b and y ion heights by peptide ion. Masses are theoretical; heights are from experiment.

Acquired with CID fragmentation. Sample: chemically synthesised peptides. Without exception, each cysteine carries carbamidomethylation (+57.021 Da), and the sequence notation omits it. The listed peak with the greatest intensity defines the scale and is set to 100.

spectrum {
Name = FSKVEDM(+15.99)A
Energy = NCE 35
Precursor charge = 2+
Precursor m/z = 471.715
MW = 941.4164
# | Mass | Abund | ion
1 | 231.639 | 1.00 | b4 2+
2 | 235.108 | 10.00 | b2
3 | 237.090 | 5.00 | y2
4 | 352.117 | 14.00 | y3
5 | 353.674 | 4.00 | b6 2+
6 | 354.665 | 2.00 | y6 2+
7 | 363.203 | 7.00 | b3
8 | 398.181 | 4.00 | y7 2+
9 | 427.192 | 68.99 | b7 2+
10 | 462.271 | 100.00 | b4
11 | 481.160 | 2.00 | y4
12 | 580.228 | 9.00 | y5
13 | 591.314 | 18.99 | b5
14 | 706.341 | 11.00 | b6
15 | 708.323 | 24.00 | y6
16 | 795.355 | 9.00 | y7
17 | 853.376 | 3.00 | b7
}

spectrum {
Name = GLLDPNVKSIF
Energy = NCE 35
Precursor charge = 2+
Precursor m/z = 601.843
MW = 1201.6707
# | Mass | Abund | ion
1 | 279.170 | 3.03 | y2
2 | 284.197 | 13.64 | b3
3 | 366.202 | 1.52 | y3
4 | 399.224 | 34.84 | b4
5 | 402.734 | 12.12 | y7 2+
6 | 460.248 | 6.06 | y8 2+
7 | 462.761 | 12.12 | b9 2+
8 | 494.297 | 16.66 | y4
9 | 496.277 | 40.92 | b5
10 | 516.790 | 40.92 | y9 2+
11 | 519.303 | 100.00 | b10 2+
12 | 573.332 | 21.22 | y10 2+
13 | 593.366 | 16.66 | y5
14 | 610.320 | 1.52 | b6
15 | 709.388 | 19.70 | b7
16 | 804.461 | 66.65 | y7
17 | 837.483 | 9.09 | b8
18 | 919.488 | 37.89 | y8
19 | 924.515 | 25.76 | b9
20 | 1032.572 | 7.57 | y9
21 | 1037.599 | 84.86 | b10
}

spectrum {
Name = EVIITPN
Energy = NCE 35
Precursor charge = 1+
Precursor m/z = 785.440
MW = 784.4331
# | Mass | Abund | ion
1 | 230.114 | 8.00 | y2
2 | 331.161 | 15.00 | y3
3 | 342.202 | 5.00 | b3
4 | 444.245 | 12.00 | y4
5 | 455.286 | 9.00 | b4
6 | 556.334 | 100.00 | b5
7 | 557.329 | 5.00 | y5
8 | 653.387 | 2.00 | b6
}

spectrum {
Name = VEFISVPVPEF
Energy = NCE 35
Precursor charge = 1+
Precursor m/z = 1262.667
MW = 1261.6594
# | Mass | Abund | ion
1 | 376.187 | 1.00 | b3
2 | 392.182 | 28.00 | y3
3 | 588.303 | 100.00 | y5
4 | 675.371 | 18.01 | b6
5 | 687.371 | 3.00 | y6
6 | 772.424 | 3.00 | b7
7 | 774.403 | 4.00 | y7
8 | 871.492 | 7.00 | b8
9 | 887.487 | 2.00 | y8
10 | 1034.556 | 2.00 | y9
11 | 1097.588 | 4.00 | b10
}